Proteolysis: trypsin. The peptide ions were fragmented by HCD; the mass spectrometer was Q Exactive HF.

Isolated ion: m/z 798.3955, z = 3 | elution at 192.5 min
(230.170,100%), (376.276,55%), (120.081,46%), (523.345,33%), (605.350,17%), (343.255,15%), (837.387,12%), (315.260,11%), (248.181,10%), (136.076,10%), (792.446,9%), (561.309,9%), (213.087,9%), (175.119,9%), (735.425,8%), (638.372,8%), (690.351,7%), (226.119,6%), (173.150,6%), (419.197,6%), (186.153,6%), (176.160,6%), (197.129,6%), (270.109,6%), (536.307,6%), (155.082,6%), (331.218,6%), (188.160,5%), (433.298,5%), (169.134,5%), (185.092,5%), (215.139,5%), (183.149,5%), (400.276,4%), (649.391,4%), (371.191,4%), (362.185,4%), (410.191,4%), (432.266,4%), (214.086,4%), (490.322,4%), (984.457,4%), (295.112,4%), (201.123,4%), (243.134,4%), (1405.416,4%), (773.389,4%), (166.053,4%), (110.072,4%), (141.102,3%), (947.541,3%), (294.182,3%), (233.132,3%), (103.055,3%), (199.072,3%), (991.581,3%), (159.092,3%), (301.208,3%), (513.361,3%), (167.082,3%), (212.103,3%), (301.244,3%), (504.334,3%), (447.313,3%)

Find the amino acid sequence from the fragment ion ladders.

Precursor: m/z 798.3955; charge: 3+; neutral mass: 2392.165 Da.

The y ladder begins at 19.018 (water plus a proton) and is read from the C-terminus:
y1 376.276: +357.258 = K(+229.16)
y2 523.345: +147.069 = F
y3 638.372: +115.027 = D
y4 735.425: +97.053 = P
y5 792.446: +57.021 = G
From: last y ion; to: whole peptide (MH+); difference: 1600.73 = an unassigned stretch

With a proton (1.007) as the starting point, the b ladder from the N-terminus reads:
b1 331.218: +330.211 = T with the terminal +229.16
b2 432.266: +101.048 = T
b3 561.309: +129.043 = E
b4 690.351: +129.042 = E
b5 837.387: +147.036 = M(+15.99)
b6 984.457: +147.070 = F

The complement of y 792.446 lies 617.28 from b 984.457: an unassigned stretch

So far the sequence reads [TMT6plex]-TTEEM[Oxidation]F<gap 617.28>GPDFK[TMT6plex], with masses in place of the unread parts.

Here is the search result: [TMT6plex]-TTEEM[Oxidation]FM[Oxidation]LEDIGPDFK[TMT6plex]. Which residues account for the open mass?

Gap 617.28 -> M[Oxidation]LEDI (617.273)
Peptide mass: 2392.158 Da (calculated).

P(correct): 99%
Matched peaks:
376.276 → y1
523.345 → y2
638.372 → y3
735.425 → y4
792.446 → y5
331.218 → b1
432.266 → b2
561.309 → b3
690.351 → b4
837.387 → b5
984.457 → b6
773.389 → b5-CH4SO
270.109 → int GPD
120.081 → imm F
230.170 → tag ion
Likely co-fragmented peptide: [TMT6plex]-LFDTLQLC[Carbamidomethyl]K[TMT6plex] (2+, m/z 798.47): b2 490.322, y2 536.307, b3 605.350, y3 649.391, b6 947.541, y6 991.581